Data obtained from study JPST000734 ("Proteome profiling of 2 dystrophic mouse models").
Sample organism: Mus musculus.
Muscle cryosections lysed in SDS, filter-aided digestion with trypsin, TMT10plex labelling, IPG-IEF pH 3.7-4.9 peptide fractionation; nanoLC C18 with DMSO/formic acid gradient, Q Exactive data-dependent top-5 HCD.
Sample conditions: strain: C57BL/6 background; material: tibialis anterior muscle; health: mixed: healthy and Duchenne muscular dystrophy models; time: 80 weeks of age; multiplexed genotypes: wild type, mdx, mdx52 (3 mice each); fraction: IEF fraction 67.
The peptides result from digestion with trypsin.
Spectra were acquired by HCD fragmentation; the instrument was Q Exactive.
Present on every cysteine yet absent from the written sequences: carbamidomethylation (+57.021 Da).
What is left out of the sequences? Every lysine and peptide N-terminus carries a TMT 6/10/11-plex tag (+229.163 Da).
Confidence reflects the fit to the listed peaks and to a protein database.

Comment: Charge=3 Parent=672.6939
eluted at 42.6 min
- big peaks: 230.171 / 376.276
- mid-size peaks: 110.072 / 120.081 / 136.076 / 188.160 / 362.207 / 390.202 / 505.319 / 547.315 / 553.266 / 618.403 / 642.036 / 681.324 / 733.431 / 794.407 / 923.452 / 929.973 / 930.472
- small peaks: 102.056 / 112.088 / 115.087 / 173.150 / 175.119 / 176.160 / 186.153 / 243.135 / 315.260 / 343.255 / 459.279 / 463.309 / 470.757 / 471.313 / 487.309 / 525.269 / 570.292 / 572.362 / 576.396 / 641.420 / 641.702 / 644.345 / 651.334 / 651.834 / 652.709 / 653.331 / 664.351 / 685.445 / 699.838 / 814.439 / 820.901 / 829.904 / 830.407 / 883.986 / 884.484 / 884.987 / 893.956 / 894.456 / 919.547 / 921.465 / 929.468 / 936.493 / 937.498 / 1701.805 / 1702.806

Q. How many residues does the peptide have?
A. A total of 12 residues.

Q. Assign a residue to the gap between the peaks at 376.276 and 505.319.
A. The gap equals 129.043 and corresponds to glutamate (E), which has a residue mass of 129.043.

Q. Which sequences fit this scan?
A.
1) CYQLEFGRDLEK [almost certain]

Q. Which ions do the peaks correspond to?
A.
102.056 → immonium E
112.088 → immonium R-NH3
120.081 → immonium F
136.076 → immonium Y
230.171 → intact tag
243.135 → internal LE
362.207 → a1
376.276 → y1
390.202 → b1
487.309 → y2-H2O
505.319 → y2
525.269 → a2
547.315 → y7^2+
553.266 → b2
618.403 → y3
653.331 → a3
681.324 → b3
699.838 → b9^2+
733.431 → y4
794.407 → b4
820.901 → b11^2+
923.452 → b5

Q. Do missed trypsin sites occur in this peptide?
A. 1, C-terminal to R8.

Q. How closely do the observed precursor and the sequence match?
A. Taking 672.6923 as the calculated m/z, the error equals +2.3 ppm.

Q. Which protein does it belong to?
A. Annexin A7 (Anxa7, Q07076), residues 273 to 284.

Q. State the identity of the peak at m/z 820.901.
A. m/z 820.901 is labelled b11^2+, which refers to the first 11 residues (CYQLEFGRDLE), charge 2+.